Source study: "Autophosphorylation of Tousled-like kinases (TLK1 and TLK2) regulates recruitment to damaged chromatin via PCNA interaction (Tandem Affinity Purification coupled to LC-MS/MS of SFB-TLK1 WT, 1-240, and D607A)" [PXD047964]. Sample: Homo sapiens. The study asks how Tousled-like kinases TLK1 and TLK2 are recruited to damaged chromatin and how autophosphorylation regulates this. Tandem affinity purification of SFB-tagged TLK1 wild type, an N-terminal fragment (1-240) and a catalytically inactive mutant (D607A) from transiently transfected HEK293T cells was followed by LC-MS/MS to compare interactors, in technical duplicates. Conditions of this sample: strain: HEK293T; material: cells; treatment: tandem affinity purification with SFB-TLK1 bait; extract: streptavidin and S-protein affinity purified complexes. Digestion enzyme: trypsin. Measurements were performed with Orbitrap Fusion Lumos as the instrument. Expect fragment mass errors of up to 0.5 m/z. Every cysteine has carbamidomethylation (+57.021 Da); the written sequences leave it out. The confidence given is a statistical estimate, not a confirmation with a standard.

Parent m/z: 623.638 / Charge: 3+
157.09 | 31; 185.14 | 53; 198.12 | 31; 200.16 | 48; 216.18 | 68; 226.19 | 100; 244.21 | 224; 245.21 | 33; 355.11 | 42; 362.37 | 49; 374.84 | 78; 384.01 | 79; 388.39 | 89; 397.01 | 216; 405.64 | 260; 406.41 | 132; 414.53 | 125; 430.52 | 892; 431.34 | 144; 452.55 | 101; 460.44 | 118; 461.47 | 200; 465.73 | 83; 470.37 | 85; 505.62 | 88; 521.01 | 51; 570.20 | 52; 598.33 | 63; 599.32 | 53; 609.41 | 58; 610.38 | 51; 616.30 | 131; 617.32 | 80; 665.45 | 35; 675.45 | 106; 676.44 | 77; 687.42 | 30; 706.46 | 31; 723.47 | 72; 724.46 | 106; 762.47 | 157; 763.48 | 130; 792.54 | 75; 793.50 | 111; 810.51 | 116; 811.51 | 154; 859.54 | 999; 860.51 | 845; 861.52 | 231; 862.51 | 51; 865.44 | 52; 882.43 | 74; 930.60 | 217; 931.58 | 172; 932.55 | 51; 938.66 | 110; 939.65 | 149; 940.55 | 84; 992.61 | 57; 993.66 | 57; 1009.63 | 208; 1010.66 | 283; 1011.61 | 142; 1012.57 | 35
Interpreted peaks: 244.21 is y2 | 460.44 is y4 | 675.45 is y6 | 762.47 is y7 | 859.54 is y8 | 430.52 is y8^2 | 930.60 is y9 | 465.73 is y9^2 | 609.41 is b6 | 362.37 is b7^2 | 810.51 is b8 | 939.65 is b9 | 470.37 is b9^2 | 1010.66 is b10 | 706.46 is b7-NH3 | 792.54 is b8-H2O | 793.50 is b8-NH3 | 461.47 is b9-H2O^2 | 992.61 is b10-H2O | 226.19 is b2 or y2-H2O | 940.55 is b9 iso1 | 1011.61 is b10 iso1
Peptide candidates:
#1 KPPTANNSQ(+0.98)APSTNSEPK (prob. 45%)
#2 KPPTAN(+0.98)NSQAPSTNSEPK (prob. 25%)
#3 KPPTANN(+0.98)SQAPSTNSEPK (prob. 20%)
#4 KPPTANNSQAPSTN(+0.98)SEPK (prob. 10%)
The site of the modification is ambiguous.
From protein: Serine/threonine-protein kinase tousled-like 1 (TLK1, Q9UKI8)
Location: 350-367
Neutral mass: 1867.892 Da